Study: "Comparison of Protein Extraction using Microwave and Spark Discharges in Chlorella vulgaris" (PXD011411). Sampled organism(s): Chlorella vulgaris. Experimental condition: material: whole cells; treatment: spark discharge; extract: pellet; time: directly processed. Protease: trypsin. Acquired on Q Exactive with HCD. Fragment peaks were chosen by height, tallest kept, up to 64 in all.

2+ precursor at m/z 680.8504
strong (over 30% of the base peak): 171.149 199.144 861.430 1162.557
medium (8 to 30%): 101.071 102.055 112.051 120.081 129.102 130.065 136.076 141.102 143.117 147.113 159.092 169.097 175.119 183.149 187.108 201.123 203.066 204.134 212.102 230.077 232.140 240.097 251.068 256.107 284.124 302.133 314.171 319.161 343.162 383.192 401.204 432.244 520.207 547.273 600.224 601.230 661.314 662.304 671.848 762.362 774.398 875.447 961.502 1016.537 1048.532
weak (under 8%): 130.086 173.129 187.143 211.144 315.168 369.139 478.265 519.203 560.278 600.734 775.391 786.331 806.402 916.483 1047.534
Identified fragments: [(129.102, "y(1)-H2O"), (130.086, "y(1)-NH3"), (147.113, "y(1)"), (171.149, "a(2)"), (173.129, "int. SL-CO"), (187.108, "y(2)-NH3"), (199.144, "b(2)"), (201.123, "int. SL"), (203.066, "int. DS"), (204.134, "y(2)"), (230.077, "int. ND"), (302.133, "y(3)-NH3"), (314.171, "b(3)"), (315.168, "int. SLN"), (319.161, "y(3)"), (343.162, "int. LND"), (383.192, "b(4)-H2O"), (401.204, "b(4)"), (432.244, "y(4)"), (547.273, "y(5)"), (661.314, "y(6)"), (671.848, "precursor-H2O++"), (774.398, "y(7)"), (861.430, "y(8)"), (1047.534, "y(10)"), (1048.532, "y(10) isotope"), (1162.557, "y(11)")]
Candidate sequences: {"VVDSVSLNDLDGK": 0.99}
Modifications: none; Calculated monoisotopic mass: 1359.6882 Da; Intensity explained: 56%; Cleavages seen: 11 of 12; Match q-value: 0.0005; Taxon: Chlorella vulgaris; Residues whose order the peaks leave open: none